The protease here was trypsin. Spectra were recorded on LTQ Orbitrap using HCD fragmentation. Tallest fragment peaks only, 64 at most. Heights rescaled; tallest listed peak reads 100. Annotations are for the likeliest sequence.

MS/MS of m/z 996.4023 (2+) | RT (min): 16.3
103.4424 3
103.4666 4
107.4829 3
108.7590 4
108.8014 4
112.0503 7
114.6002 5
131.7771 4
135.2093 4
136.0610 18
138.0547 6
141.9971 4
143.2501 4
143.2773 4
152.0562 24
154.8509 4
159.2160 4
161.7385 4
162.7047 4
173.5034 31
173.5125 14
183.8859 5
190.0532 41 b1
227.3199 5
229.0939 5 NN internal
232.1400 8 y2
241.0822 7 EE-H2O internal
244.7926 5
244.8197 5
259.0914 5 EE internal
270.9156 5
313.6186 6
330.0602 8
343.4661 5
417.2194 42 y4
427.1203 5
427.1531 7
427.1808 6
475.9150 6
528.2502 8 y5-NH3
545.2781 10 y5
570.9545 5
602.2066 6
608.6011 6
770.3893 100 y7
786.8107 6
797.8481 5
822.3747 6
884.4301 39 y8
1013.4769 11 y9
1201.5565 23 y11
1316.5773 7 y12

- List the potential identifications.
  [+42.0106]-M[+15.9949]EENNDSTENPQQGQGR 99%

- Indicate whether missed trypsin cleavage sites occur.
  No, none.

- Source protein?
  Rho GTPase-activating protein 24 (ARHGAP24, Q8N264), residues 1 to 17.

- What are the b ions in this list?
  b1.

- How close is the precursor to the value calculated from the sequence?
  Theoretical m/z 996.4034; mass error -1.1 ppm.